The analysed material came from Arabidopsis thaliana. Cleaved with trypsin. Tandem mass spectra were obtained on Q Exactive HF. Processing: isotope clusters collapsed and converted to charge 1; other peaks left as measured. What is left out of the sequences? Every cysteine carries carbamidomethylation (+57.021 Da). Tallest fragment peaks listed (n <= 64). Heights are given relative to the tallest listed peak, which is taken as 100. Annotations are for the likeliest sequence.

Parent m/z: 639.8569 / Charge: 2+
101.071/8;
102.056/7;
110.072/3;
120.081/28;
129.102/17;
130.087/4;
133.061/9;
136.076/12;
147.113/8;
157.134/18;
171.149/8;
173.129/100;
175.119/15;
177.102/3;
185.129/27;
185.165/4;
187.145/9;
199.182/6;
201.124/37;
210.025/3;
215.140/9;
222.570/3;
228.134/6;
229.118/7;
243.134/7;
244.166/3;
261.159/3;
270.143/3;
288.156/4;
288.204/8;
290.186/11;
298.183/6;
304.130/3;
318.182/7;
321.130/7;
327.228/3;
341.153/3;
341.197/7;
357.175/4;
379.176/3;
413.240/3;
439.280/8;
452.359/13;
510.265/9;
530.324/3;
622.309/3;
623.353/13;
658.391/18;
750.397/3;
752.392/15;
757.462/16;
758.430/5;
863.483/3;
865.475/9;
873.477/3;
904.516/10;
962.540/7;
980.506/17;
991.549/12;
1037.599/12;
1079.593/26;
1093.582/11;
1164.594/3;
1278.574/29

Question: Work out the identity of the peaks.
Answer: y1 = 175.119, y2 = 288.204, y4 = 530.324, y5 = 658.391, y6 = 757.462, y7 = 904.516, y8 = 991.549, b2 = 201.124, b3 = 288.156, b3-H2O = 270.143, b4-H2O = 357.175, a2 = 173.129, Q immonium = 101.071, E immonium = 102.056, F immonium = 120.081

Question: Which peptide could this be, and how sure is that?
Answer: TVSSFVQELLR
Probability correct: 99%
Probable co-eluting peptide: LALDLEIATYR, charge 2, m/z 639.36; its peaks: b2 = 185.129, b4 = 413.240, y4 = 510.265, y5 = 623.353, y6 = 752.392, y7 = 865.475, y8 = 980.506